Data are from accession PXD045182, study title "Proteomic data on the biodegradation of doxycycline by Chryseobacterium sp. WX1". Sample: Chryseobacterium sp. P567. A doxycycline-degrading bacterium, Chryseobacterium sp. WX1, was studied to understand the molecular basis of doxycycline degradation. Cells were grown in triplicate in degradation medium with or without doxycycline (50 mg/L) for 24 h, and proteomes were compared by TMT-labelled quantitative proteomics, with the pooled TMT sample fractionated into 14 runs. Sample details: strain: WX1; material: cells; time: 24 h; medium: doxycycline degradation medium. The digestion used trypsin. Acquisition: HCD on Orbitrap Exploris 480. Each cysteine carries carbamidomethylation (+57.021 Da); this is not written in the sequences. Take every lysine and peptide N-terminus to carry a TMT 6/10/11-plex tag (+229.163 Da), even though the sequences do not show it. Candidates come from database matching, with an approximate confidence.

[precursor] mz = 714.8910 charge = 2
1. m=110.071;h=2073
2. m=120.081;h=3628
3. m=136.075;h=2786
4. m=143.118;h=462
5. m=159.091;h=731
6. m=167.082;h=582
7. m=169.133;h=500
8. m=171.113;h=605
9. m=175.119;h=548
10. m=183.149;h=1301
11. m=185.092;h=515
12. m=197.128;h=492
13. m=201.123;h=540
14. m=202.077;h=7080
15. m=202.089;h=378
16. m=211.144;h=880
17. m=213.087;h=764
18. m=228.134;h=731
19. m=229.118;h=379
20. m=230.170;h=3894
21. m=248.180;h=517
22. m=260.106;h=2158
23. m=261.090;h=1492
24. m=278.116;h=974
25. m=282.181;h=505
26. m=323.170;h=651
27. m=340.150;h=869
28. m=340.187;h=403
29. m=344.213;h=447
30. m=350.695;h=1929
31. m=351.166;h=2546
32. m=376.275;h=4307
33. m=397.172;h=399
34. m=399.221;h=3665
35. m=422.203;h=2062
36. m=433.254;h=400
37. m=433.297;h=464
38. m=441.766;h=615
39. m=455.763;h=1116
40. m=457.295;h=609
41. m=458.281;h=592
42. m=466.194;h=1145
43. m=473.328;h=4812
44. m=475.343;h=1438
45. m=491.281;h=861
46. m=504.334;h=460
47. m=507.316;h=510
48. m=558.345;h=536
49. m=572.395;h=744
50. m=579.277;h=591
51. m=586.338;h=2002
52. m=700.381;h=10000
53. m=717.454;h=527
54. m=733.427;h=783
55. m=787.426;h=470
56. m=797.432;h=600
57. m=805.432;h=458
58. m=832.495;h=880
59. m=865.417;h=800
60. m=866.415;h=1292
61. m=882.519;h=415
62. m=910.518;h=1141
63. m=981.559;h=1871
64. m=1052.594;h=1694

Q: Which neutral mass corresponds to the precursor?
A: With 1.00728 as the proton mass, (m/z − 1.00728) × 2 = 1427.767 Da.

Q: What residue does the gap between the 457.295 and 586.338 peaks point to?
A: The match is glutamate (E): gap 129.043, residue mass 129.043.

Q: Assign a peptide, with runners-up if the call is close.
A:
- NLENPLAAVQM	secure

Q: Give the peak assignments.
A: 700.38 b4; 230.17 intact tag; 260.11 y2-18; 586.34 b3; 981.56 b7; 1052.59 b8; 261.09 y2-17; 910.52 b6; 278.12 y2; 457.30 b2; 797.43 b5; 558.35 a3; 282.18 internal PLA; 344.21 b1; 882.52 a6